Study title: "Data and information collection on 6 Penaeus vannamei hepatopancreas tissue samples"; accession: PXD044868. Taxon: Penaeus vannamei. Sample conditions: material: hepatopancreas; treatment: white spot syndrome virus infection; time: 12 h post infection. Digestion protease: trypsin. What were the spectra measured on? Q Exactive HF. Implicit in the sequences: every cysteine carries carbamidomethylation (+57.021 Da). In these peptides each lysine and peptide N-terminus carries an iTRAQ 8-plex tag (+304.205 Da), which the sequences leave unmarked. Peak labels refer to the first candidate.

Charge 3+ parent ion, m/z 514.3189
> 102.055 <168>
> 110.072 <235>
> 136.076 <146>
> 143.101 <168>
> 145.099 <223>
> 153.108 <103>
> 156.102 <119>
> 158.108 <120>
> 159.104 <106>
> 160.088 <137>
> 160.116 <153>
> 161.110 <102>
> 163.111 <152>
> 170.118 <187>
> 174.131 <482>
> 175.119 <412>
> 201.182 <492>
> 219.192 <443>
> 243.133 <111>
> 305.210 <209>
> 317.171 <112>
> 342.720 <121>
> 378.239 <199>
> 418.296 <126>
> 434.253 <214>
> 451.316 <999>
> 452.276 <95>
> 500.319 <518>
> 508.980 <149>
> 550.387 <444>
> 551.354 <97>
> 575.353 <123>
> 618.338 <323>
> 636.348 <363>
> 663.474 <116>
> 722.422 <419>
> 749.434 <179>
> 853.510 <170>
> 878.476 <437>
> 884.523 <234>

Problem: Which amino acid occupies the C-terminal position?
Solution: Lysine [K].

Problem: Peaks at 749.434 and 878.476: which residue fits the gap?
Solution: Spacing 129.042 -> glutamate (E), residue mass 129.043.

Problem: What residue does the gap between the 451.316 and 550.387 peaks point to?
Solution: Subtraction gives 99.071, which matches the residue mass of valine (V) (99.068).

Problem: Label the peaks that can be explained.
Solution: imm E = 102.055; tag ion = 305.210; b1 = 434.253; y1 = 451.316; y2 = 550.387; b3-H2O = 618.338; b3 = 636.348; y3 = 663.474; b4 = 749.434; b5 = 878.476

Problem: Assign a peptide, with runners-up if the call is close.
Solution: ETTIEIVK (prob. 99%)

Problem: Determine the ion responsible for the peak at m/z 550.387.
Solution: Ion: y2. m/z: 550.387. Corresponds to the last 2 residues (VK), charge 1+.

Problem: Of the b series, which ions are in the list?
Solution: b1, b3, b4 and b5.

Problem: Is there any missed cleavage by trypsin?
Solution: Zero.